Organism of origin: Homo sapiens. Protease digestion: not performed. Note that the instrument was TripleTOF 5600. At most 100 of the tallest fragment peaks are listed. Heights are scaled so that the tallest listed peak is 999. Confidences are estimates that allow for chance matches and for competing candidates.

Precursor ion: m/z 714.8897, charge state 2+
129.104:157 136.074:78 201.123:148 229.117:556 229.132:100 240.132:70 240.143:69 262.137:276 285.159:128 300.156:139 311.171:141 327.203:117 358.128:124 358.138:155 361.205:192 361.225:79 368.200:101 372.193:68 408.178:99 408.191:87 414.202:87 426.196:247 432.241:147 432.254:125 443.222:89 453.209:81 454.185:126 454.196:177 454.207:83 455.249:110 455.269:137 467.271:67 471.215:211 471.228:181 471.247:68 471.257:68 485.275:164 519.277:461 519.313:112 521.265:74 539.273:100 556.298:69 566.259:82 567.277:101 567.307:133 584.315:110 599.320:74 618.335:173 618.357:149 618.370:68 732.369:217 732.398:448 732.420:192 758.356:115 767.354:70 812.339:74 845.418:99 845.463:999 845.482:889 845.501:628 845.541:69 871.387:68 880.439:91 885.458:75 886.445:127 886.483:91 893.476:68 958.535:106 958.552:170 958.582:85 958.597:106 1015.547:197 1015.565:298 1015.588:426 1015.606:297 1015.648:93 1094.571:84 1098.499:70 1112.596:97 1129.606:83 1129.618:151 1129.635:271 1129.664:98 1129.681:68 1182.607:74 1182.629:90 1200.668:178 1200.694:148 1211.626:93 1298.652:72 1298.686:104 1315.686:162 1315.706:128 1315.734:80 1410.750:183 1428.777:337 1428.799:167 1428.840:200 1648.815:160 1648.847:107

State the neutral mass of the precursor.
That works out to 1427.765 Da: (m/z − 1.00728) × 2.

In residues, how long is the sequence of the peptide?
It has 14 residues.

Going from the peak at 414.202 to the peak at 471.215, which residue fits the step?
Delta = 57.013; match: glycine (G) (residue mass 57.021).

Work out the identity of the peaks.
y2+ +DK = 262.137; y3+ +V = 361.205; y4+ +A = 432.241; y5+ +S = 519.277; y6+ +V = 618.335; y7+ +N = 732.398; y8+ +L = 845.482; y9+ +I = 958.552; y10+ +G = 1015.588; y11+ +N = 1129.618; y12+ +A = 1200.668; y13+ +D = 1315.686; b2+ +ID = 229.117; b3+ +A = 300.156; b4+ +N = 414.202; b5+ +G = 471.215; b6+ +I = 584.315; y11-NH3+ = 1112.596; y11-H2O++ = 556.298; y12-H2O+ = 1182.629; y13-NH3+ = 1298.652; b5-H2O+ = 453.209; b5-NH3+ = 454.196; b6-NH3+ = 567.277; b9-NH3+ = 893.476; a2+ = 201.123; a5+ = 443.222; precursor+ = 1428.777; LNV internal = 327.203; DANG internal = 358.138

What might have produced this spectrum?
IDANGILNVSAVDK
ID confidence: confident, 99%